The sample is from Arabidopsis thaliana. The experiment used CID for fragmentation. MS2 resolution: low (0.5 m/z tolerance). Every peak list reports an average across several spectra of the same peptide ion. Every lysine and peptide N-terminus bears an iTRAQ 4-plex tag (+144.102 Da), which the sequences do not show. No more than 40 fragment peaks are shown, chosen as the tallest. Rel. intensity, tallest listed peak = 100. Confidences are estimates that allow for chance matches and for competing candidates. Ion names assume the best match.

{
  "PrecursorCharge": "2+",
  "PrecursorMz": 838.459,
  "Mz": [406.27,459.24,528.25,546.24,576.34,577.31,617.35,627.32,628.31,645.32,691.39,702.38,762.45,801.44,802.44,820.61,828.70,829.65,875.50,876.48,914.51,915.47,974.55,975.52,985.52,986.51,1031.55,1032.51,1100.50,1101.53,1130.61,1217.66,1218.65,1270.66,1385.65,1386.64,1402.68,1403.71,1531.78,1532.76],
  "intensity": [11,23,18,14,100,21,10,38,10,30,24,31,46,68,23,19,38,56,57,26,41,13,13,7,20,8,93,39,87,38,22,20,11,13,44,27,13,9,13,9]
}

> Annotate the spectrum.
ion	m/z
y2 +DK	406.27
y4 +GI	576.34
y5 +D	691.39
y6 +A	762.45
y7 +I	875.50
y8 +V	974.55
y9 +G	1031.55
y10 +V	1130.61
y11 +S	1217.66
y13 +GQ	1402.68
b3 +EGQ	459.24
b4 +S	546.24
b5 +V	645.32
b6 +G	702.38
b7 +V	801.44
b8 +I	914.51
b9 +A	985.52
b10 +D	1100.50
b12 +GI	1270.66
b13 +D	1385.65
b4-H2O	528.25
b5-H2O	627.32
a5	617.35
precursor-H2O²⁺	829.65
y4 M+1	577.31
b7 M+1	802.44
y7 M+1	876.48
b8 M+1	915.47
y8 M+1	975.52
b9 M+1	986.51
y9 M+1	1032.51
b10 M+1	1101.53
y11 M+1	1218.65
b13 M+1	1386.64
y13 M+1	1403.71

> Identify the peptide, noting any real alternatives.
EGQSVGVIADGIDK
Posterior probability: 0.99